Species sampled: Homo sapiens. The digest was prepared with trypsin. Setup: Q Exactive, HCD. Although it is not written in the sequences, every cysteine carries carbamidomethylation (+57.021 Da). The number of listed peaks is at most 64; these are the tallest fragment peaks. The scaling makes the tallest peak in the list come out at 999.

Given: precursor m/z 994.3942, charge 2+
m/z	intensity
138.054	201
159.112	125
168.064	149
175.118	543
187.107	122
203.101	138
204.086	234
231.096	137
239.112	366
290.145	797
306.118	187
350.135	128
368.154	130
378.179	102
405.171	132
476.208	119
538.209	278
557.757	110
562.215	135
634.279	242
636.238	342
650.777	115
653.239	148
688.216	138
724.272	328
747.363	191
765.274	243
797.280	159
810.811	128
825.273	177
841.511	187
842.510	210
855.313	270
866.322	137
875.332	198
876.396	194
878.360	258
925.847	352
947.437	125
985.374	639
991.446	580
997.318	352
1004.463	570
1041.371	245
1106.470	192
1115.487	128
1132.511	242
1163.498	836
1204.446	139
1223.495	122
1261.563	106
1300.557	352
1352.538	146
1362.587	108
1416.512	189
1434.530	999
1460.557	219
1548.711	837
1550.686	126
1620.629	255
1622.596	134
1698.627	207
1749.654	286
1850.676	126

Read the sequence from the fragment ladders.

Precursor record: m/z 994.3942 | charge 2+ | neutral mass 1986.774 Da.

y series from the C-terminal end, starting value H2O + H+ (19.018):
y1 175.118: +156.100 = R
y2 290.145: +115.027 = D
y3 405.171: +115.026 = D
y4 476.208: +71.037 = A
y5 636.238: +160.030 = C(+57.02)
y6 765.274: +129.036 = E
y7 878.360: +113.086 = L/I
y8 991.446: +113.086 = L/I
y9 1106.470: +115.024 = D
y10 1163.498: +57.028 = G
y11 1300.557: +137.059 = H
y13 1620.629: +320.072 = tentatively C(+57.02) + C(+57.02)
y14 1749.654: +129.025 = E
Taking the last y ion from MH+ leaves 238.13 = an open gap

From the N-terminus, the b series, with one proton (1.007) as its origin:
b2 239.112: +238.105 = a mass that would fit H + T
b3 368.154: +129.042 = E
b5 688.216: +320.062 = tentatively C(+57.02) + C(+57.02)
b6 825.273: +137.057 = H
b8 997.318: +172.045 = a mass that would fit D + G
b10 1223.495: +226.177 = tentatively L/I + L/I
b11 1352.538: +129.043 = E
b(n) 1698.627: +346.089 = an open gap
Step from the last b ion to MH+ less water: 271.14 = a mass that would fit D + R

From these steps alone: {238.105}E{320.062}HGDLLECADDR. L stands for leucine or isoleucine, which have the same mass.

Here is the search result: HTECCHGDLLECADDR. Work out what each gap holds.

HT accounts for the 238.105 gap (calc. 238.107).
C[Carbamidomethyl]C[Carbamidomethyl] accounts for the 320.062 gap (calc. 320.061).
Total: 1986.762 Da calculated, 1986.774 Da from the precursor.

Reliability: 90%
Interpreted peaks:
175.118	y(1)+
203.101	int(TE-CO)
231.096	int(TE)
239.112	b(2)+
290.145	y(2)+
368.154	b(3)+
405.171	y(3)+
476.208	y(4)+
636.238	y(5)+
650.777	y(11)++
688.216	b(5)+
765.274	y(6)+
797.280	a(6)+
810.811	y(13)++
825.273	b(6)+
866.322	y(14)-H2O++
875.332	y(14)++
878.360	y(7)+
925.847	y(15)++
985.374	parent-H2O++
991.446	y(8)+
997.318	b(8)+
1106.470	y(9)+
1163.498	y(10)+
1223.495	b(10)+
1300.557	y(11)+
1352.538	b(11)+
1620.629	y(13)+
1698.627	b(14)+
1749.654	y(14)+
1850.676	y(15)+